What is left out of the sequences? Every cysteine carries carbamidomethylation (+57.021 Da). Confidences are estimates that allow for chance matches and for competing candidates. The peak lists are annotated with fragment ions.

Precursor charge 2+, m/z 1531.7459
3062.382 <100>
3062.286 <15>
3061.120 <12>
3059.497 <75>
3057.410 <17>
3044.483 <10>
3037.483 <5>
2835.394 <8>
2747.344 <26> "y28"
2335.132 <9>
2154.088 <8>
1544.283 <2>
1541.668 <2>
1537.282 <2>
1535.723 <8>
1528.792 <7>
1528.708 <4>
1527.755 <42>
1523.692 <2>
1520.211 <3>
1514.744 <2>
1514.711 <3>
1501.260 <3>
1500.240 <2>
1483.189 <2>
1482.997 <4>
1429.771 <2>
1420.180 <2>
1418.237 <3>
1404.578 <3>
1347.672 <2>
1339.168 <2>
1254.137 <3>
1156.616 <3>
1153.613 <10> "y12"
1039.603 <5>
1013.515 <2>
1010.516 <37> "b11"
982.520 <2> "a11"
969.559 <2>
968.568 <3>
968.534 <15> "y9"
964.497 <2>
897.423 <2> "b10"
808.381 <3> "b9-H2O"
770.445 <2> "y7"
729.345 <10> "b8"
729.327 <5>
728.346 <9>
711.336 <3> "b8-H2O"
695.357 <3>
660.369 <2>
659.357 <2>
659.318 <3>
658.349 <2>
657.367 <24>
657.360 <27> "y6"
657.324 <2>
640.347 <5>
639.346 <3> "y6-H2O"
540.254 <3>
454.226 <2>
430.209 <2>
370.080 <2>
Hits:
1. DISPGSTAPAIPYNYSM(+15.99)GAGGAPTIPLQDGK (prob. 0.90)
PTMs: oxidation on M17
Explained intensity: 24%
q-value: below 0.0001
Species: Chryseobacterium nematophagum
Neutral mass: 3061.477 Da

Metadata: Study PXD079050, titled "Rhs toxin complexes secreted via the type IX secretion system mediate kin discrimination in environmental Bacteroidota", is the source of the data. Sample organism: Chryseobacterium nematophagum. Recorded for this sample: material: culture supernatant (secreted proteins); time: overnight culture; extract: TCA precipitation. Protein cleavage by trypsin. Note that the instrument was timsTOF HT.